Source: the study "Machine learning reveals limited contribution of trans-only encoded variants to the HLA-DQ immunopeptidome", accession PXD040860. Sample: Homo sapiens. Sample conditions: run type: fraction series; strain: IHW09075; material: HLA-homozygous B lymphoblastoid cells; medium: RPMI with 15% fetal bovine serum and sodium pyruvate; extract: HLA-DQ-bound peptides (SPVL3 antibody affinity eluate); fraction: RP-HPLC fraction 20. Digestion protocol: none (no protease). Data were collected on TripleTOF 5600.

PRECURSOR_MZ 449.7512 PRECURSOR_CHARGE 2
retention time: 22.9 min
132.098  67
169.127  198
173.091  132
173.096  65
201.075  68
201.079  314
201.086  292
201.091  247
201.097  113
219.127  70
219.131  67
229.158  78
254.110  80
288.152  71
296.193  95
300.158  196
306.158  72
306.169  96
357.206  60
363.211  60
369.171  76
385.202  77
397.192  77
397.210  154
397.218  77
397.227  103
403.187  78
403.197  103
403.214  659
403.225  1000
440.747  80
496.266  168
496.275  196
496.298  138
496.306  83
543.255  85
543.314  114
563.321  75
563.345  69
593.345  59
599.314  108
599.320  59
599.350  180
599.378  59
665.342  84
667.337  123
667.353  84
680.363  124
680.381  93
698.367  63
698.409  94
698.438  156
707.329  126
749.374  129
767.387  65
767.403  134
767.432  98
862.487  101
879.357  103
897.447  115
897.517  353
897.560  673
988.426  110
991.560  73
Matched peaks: y1 +L = 132.098; y2 +S = 219.131; y3 +S = 306.169; y4 +P = 403.214; y6 +PV = 599.350; y7 +V = 698.409; b2 +AE = 201.086; b3 +V = 300.158; b4 +P = 397.210; b5 +V = 496.275; b6 +P = 593.345; b7 +S = 680.363; b8 +S = 767.387; y3-H2O = 288.152; y4-H2O = 385.202; y7-H2O = 680.381; b8-H2O = 749.374; a2 = 173.091; precursor-H2O^2+ = 440.747; internal VPV = 296.193
Rank 1: AEVPVPSSL (prob. 0.99)
Modified residues: none
Chemical formula: C40H67N9O14
Precursor mass error: +7.9 ppm
Matched intensity: 32%
Bond coverage: 7 of 8
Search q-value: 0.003
Protein's organism: Homo sapiens
Measured neutral mass: 897.488 Da